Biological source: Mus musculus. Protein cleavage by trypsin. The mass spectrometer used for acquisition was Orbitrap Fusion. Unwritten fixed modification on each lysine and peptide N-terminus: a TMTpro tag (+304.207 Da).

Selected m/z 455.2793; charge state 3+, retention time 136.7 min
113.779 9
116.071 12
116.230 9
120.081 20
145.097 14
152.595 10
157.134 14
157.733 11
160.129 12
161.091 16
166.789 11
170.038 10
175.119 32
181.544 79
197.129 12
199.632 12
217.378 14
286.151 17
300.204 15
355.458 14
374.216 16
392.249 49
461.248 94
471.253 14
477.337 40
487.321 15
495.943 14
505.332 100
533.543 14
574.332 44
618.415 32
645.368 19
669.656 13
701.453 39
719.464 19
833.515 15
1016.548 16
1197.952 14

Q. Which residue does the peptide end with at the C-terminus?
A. Arginine, R.

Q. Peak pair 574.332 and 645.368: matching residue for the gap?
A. The step is 71.036; alanine (A) has residue mass 71.037 and matches it.

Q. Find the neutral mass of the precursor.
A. The expression (m/z − 1.00728) × 3 evaluates to 1362.816 Da.

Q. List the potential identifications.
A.
1. SLLTAISAQR (very strong)

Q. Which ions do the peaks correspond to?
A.
- 175.119: y(1)
- 286.151: y(2)-NH3
- 374.216: y(3)
- 392.249: b(1)
- 461.248: y(4)
- 477.337: a(2)
- 487.321: b(2)-H2O
- 505.332: b(2)
- 574.332: y(5)
- 618.415: b(3)
- 645.368: y(6)
- 701.453: b(4)-H2O
- 719.464: b(4)